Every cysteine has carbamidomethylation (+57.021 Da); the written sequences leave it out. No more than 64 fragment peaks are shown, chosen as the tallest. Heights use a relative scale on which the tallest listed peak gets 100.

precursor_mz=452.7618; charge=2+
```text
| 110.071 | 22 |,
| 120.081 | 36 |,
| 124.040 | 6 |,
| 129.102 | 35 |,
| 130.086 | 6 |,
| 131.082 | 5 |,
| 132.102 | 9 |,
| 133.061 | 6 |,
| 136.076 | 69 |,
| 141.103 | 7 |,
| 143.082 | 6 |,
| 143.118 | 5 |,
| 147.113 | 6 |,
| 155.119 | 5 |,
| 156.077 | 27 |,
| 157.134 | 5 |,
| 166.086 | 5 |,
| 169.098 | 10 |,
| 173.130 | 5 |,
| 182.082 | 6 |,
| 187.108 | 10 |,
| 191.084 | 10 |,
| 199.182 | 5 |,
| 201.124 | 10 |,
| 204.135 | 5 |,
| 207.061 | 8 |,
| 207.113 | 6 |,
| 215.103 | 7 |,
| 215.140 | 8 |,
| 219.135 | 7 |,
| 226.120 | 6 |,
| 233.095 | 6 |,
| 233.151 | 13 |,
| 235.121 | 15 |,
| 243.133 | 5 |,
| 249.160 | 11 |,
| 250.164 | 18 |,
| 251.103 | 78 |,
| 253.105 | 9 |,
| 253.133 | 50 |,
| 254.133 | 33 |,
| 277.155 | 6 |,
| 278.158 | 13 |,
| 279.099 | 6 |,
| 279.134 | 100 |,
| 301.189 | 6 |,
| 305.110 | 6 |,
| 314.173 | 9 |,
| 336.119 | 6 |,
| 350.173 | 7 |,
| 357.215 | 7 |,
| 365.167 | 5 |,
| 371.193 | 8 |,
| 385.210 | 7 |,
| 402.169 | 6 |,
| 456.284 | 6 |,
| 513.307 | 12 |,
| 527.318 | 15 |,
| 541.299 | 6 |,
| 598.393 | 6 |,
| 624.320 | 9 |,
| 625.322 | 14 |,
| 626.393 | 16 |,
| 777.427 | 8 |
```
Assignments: 182.082: y1 +Y, 279.134: y2 +P, 350.173: y3 +A, 357.215: b3 +IKD, 456.284: b4 +V, 626.393: b6 +VA, 598.393: a6, 314.173: internal DVV, 385.210: internal DVVA, 136.076: imm. Y
Interpretation: IKDVVAPY - 0.95
Molecular formula: C43H69N9O12; Calculated monoisotopic mass: 903.5066 Da; Bond coverage: 5 of 7; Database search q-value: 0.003; Species: Danio rerio; Peptide ends: one end was not made by the enzyme; Residues the ladder does not order: I1-D3

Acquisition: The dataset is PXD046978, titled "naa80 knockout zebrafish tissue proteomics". In terms of species, the sample is from Danio rerio. Tissue lysis in NP-40 buffer, reduction/alkylation, protein aggregation capture on magnetic beads, trypsin/LysC digestion, C18 desalting; nanoLC 50 cm C18, 195 min gradient, Orbitrap Exploris 480 DDA Top15 HCD. Sample conditions: material: gut; genotype: wild type. The digesting enzyme was trypsin. MS2 spectra: HCD, acquired on Orbitrap Exploris 480.